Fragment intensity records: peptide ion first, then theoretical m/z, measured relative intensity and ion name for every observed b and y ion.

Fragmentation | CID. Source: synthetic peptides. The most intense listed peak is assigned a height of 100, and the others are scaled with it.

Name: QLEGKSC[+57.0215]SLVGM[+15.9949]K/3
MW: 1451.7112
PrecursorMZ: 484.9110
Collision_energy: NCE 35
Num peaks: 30
147.113 1 y1
242.150 5 b2
282.165 5 y5++
294.148 1 y2
322.174 2 b6++
325.681 2 y6++
351.170 42 y3
371.193 3 b3
402.189 1 b7++
405.696 4 y7++
428.214 5 b4
445.705 1 b8++
449.212 16 y8++
450.238 77 y4
502.247 1 b9++
513.260 6 y9++
541.770 100 y10++
551.782 2 b10++
556.309 1 b5
563.322 14 y5
580.292 1 b11++
606.292 79 y11++
643.341 2 b6
650.354 15 y6
653.810 6 b12++
662.834 4 y12++
803.372 1 b7
810.385 1 y7
890.404 1 b8
897.417 1 y8

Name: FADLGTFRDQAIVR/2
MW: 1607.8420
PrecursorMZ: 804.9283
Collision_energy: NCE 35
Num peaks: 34
274.187 1 y2
334.140 3 b3
387.271 1 y3
429.251 1 y7++
447.224 1 b4
458.309 2 y4
502.785 1 y8++
504.245 1 b5
512.248 1 b9++
553.309 1 y9++
576.278 1 b10++
581.820 1 y10++
586.367 29 y5
605.293 1 b6
611.796 2 b11++
638.362 100 y11++
668.338 1 b12++
695.875 6 y12++
701.394 5 y6
731.394 2 y13++
752.361 1 b7
857.495 1 y7
908.462 2 b8
1004.564 1 y8
1023.489 26 b9
1105.611 1 y9
1151.548 1 b10
1162.633 1 y10
1222.585 2 b11
1275.717 1 y11
1335.669 3 b12
1390.744 1 y12
1434.738 7 b13
1461.781 1 y13

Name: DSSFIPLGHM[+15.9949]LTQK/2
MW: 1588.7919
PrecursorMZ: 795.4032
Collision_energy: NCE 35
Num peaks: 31
275.171 1 y2
290.098 1 b3
376.219 3 y3
415.713 1 y7++
437.167 8 b4
472.255 1 y8++
489.303 1 y4
520.781 10 y9++
550.251 10 b5
551.255 2 b10++
577.324 7 y10++
636.339 2 y5
647.304 1 b6
650.858 3 y11++
694.374 5 y12++
722.350 1 b13++
737.890 13 y13++
760.388 1 b7
773.397 5 y6
817.409 1 b8
830.419 8 y7
943.503 3 y8
954.468 2 b9
1040.556 100 y9
1101.503 1 b10
1153.640 5 y10
1214.587 2 b11
1300.708 1 y11
1315.635 2 b12
1387.740 1 y12
1443.694 1 b13

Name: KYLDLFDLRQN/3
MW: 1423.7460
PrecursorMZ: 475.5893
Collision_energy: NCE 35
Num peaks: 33
133.061 1 y1
203.128 1 b3++
209.114 1 y3++
261.119 10 y2
265.656 12 y4++
292.166 2 b2
317.184 2 b5++
323.169 39 y5++
390.718 51 b6++
396.704 37 y6++
405.250 12 b3
417.220 51 y3
448.232 43 b7++
453.246 2 y7++
504.774 18 b8++
510.759 3 y8++
520.277 9 b4
530.305 37 y4
567.301 1 y9++
582.824 39 b9++
633.361 100 b5
645.331 92 y5
646.854 60 b10++
648.833 2 y10++
780.429 22 b6
792.400 3 y6
895.456 17 b7
905.484 1 y7
1008.540 1 b8
1020.511 1 y8
1133.595 1 y9
1164.641 1 b9
1296.658 1 y10

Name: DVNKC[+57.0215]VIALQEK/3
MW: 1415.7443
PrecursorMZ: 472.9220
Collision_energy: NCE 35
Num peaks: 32
147.113 4 y1
215.103 6 b2
229.124 5 b4++
259.153 2 y4++
276.155 2 y2
294.671 12 y5++
309.139 2 b5++
329.146 1 b3
351.213 25 y6++
358.673 24 b6++
400.747 4 y7++
404.214 12 y3
415.215 65 b7++
450.734 41 b8++
457.241 10 b4
480.763 1 y8++
507.276 11 b9++
517.298 35 y4
544.810 4 y9++
571.305 7 b10++
588.335 100 y5
601.832 41 y10++
617.271 7 b5
635.827 3 b11++
651.366 1 y11++
701.419 23 y6
716.340 44 b6
800.488 1 y7
829.424 7 b7
900.461 3 b8
960.518 1 y8
1013.545 1 b9

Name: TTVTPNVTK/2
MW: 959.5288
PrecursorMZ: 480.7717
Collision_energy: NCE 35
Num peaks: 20
147.113 1 y1
203.103 29 b2
231.140 1 y4++
248.160 3 y2
279.666 1 y5++
302.171 4 b3
330.190 1 y6++
347.229 1 y3
379.724 8 y7++
403.219 10 b4
430.248 3 y8++
461.272 1 y4
500.271 1 b5
558.325 30 y5
614.314 1 b6
659.372 59 y6
713.383 3 b7
758.441 100 y7
814.430 2 b8
859.488 1 y8

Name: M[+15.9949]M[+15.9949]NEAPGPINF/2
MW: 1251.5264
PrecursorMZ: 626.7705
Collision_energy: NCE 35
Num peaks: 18
280.129 7 y2
295.078 2 b2
393.213 5 y3
409.121 1 b3
490.266 4 y4
538.164 12 b4
547.287 2 y5
609.201 100 b5
644.340 90 y6
706.253 2 b6
715.377 10 y7
763.275 5 b7
844.420 1 y8
860.328 1 b8
958.463 22 y9
973.412 18 b9
1087.455 8 b10
1105.498 1 y10

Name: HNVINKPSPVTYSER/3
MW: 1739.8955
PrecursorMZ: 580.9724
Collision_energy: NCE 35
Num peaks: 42
175.119 2 y1
176.092 1 b3++
196.100 1 y3++
232.634 1 b4++
252.109 23 b2
304.162 1 y2
328.156 1 y5++
351.178 14 b3
353.703 1 b6++
391.194 6 y3
402.230 7 b7++
426.217 19 y7++
445.746 13 b8++
464.262 19 b4
469.733 3 y8++
494.272 3 b9++
518.259 32 y9++
543.806 14 b10++
554.257 12 y4
582.306 1 y10++
594.330 2 b11++
639.328 11 y11++
655.305 28 y5
675.862 4 b12++
695.870 40 y12++
706.399 24 b6
719.378 1 b13++
745.404 69 y13++
754.373 6 y6
783.899 5 b14++
802.426 100 y14++
803.452 15 b7
851.426 49 y7
890.484 5 b8
938.458 11 y8
987.537 1 b9
1035.510 50 y9
1086.605 1 b10
1163.605 1 y10
1187.653 1 b11
1277.648 2 y11
1390.733 1 y12